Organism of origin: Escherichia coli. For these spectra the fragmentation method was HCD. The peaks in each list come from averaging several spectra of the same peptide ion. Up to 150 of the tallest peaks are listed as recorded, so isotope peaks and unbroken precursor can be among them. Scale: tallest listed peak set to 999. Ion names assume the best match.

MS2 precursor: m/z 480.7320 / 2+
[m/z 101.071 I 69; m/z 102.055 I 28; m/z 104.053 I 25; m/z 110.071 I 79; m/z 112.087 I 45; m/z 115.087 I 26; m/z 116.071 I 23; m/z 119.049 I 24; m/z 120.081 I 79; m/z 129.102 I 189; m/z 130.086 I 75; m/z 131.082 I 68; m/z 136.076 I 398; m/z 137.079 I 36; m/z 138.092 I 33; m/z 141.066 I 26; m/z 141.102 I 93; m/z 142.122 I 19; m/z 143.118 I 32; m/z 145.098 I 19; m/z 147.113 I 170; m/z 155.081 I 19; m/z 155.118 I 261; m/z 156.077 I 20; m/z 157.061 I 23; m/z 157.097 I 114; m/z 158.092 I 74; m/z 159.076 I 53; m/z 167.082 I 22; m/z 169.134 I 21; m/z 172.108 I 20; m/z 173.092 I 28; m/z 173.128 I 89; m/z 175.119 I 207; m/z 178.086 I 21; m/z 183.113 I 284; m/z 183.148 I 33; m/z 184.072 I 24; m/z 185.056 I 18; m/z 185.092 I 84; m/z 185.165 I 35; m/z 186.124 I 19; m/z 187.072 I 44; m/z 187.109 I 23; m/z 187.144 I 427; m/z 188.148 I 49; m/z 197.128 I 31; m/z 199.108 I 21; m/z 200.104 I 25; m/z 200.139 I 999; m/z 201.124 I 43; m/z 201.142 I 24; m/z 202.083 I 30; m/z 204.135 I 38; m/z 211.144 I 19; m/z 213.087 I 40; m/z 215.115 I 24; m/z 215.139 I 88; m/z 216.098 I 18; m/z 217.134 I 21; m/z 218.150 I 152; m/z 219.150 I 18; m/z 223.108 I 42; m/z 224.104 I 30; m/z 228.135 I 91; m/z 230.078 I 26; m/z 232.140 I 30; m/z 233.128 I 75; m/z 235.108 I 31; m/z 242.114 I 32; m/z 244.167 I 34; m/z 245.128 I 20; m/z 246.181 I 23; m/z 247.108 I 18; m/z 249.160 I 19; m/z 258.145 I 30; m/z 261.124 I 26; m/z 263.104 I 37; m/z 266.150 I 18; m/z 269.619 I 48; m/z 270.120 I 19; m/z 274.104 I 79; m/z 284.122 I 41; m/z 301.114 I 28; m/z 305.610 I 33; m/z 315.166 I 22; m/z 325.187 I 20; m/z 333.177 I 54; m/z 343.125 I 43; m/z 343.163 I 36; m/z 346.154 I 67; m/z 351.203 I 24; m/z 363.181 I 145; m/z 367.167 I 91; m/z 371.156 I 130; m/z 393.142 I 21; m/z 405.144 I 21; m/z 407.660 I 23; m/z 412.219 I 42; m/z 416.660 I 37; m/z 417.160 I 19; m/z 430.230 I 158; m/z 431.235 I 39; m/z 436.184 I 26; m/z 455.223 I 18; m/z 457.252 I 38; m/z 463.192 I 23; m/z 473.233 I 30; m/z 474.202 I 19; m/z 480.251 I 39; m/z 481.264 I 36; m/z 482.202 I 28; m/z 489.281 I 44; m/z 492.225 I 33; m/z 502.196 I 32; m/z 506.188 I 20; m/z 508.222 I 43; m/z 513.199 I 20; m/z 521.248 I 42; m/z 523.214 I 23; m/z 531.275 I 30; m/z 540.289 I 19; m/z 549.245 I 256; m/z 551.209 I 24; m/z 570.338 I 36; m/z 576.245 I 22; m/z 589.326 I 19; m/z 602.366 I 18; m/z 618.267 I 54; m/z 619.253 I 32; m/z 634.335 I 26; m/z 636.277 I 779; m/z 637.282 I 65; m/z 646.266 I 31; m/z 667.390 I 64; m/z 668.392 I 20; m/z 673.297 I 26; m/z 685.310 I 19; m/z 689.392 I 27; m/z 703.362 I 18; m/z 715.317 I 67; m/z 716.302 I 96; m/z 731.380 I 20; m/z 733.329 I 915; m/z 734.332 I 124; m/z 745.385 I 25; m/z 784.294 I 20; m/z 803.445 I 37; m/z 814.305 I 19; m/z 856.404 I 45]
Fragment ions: y1 +R (175.119) | y2 +G (232.140) | y3 +M (363.181) | y4 +E (492.225) | y5 +G (549.245) | y6 +S (636.277) | y7 +P (733.329) | y7^2 (367.167) | b2 +NL (228.135) | b3 +P (325.187) | b4 +S (412.219) | y1-NH3 (158.092) | y2-NH3 (215.115) | y3-NH3 (346.154) | y6-H2O (618.267) | y6-NH3 (619.253) | y7-H2O (715.317) | y7-NH3 (716.302) | a2 (200.139) | int. PS-CO (157.097) | int. GE-CO (159.076) | int. PS-H2O (167.082) | int. LP-CO (183.148) | int. PS (185.092) | int. GE (187.072) | int. LP (211.144) | int. PSG-H2O (224.104) | int. PSG (242.114) | int. SGE (274.104) | int. PSGE (371.156) | int. SGEM (405.144) | int. PSGEM (502.196) | imm(E) (102.055) | imm(M) (104.053) | imm(R-NH3) (112.087) | a2 isotope (201.142) | y6 isotope (637.282) | y7 isotope (734.332)
Proposed peptide: NLPSGEMGR - almost certain
Formula: C38H65N13O14S | Calculated monoisotopic mass: 959.4495 Da | Explained intensity: 48% | Bonds covered: 7 of 8 | Protein match: Aspartate carbamoyltransferase regulatory chain (pyrI, P0A7F3)